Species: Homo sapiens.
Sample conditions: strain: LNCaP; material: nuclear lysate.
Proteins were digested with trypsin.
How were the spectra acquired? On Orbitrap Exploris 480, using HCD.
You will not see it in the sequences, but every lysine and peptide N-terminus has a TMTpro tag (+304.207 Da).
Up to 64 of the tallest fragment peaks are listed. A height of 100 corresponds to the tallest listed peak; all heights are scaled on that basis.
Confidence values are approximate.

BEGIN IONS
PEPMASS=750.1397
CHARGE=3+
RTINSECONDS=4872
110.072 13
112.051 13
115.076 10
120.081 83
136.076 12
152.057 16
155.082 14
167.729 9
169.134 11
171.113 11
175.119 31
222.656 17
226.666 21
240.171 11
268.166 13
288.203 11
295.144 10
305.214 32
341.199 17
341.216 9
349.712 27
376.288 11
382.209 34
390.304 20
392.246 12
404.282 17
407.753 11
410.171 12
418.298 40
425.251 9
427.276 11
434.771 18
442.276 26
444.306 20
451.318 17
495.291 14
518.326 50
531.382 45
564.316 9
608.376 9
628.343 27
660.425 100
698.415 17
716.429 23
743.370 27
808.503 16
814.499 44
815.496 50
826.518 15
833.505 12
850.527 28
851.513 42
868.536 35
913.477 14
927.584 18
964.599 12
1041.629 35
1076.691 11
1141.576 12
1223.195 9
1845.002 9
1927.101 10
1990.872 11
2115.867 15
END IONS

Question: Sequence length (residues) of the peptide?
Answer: 17 residues long.

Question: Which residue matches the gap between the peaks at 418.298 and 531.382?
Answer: For a gap of 113.084, the match is leucine or isoleucine (L/I), with residue mass 113.084.

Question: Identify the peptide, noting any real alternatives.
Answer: ILEPGLNILIPVLDRIR 99%

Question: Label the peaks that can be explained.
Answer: 175.12 (y1), 222.66 (y3 2+), 268.17 (int(PGL)), 288.20 (y2), 305.21 (cleaved tag), 341.22 (int(LNI)), 382.21 (int(PGLN)), 390.30 (a1), 418.30 (b1), 427.28 (y3-NH3), 434.77 (y7 2+), 444.31 (y3), 495.29 (int(PGLNI)), 531.38 (b2), 608.38 (int(PGLNIL)), 660.43 (b3), 814.50 (b5), 850.53 (y7-H2O), 851.51 (y7-NH3), 868.54 (y7), 927.58 (b6), 964.60 (y8-NH3), 1041.63 (b7), 1076.69 (y9-H2O)

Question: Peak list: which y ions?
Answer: y1, y2, y3 and y7.

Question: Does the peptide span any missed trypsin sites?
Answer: Yes; the enzyme missed 1, after R15.

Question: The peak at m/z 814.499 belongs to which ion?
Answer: The identity of the m/z 814.499 peak is b5: the first 5 residues (ILEPG), charge 1+.